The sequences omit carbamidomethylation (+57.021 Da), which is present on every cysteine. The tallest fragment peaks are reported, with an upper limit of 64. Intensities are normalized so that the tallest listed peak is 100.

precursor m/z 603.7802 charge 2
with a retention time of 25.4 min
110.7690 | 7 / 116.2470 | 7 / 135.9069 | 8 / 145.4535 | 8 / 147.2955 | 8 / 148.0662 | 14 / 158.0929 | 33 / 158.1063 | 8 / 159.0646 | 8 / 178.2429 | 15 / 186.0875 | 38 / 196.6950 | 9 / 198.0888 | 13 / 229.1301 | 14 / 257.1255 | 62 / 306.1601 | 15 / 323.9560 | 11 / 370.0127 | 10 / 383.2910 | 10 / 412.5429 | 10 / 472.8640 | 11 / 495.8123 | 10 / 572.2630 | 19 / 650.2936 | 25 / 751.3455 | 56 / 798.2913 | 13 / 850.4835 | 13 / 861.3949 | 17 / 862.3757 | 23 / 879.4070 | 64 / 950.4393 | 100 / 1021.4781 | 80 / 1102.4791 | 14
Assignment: NAAAQTTNEMR
Chance of being right: 0.99
Runners-up: none
Chemical formula: C46H79N17O19S
Monoisotopic mass: 1205.5459 Da
Error: -0.0 ppm
Matched intensity: 70%
Bond coverage: 6 of 10
Protein: DUF148 domain-containing protein (CELE_Y47G6A.15, Q65XX4)
Residues: 177-187
Protein's organism: Caenorhabditis elegans
Order not fixed by the main ion series: N1-A2, T7-E9, M10-R11
Fragment annotation: 306.1601 y2; 650.2936 y5; 751.3455 y6; 879.4070 y7; 950.4393 y8; 1021.4781 y9; 186.0875 b2; 257.1255 b3; 861.3949 y7-H2O; 862.3757 y7-NH3; 158.0929 a2; 229.1301 a3

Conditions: organism=Caenorhabditis elegans. enzyme=trypsin. Instrument: Orbitrap Fusion Lumos, HCD.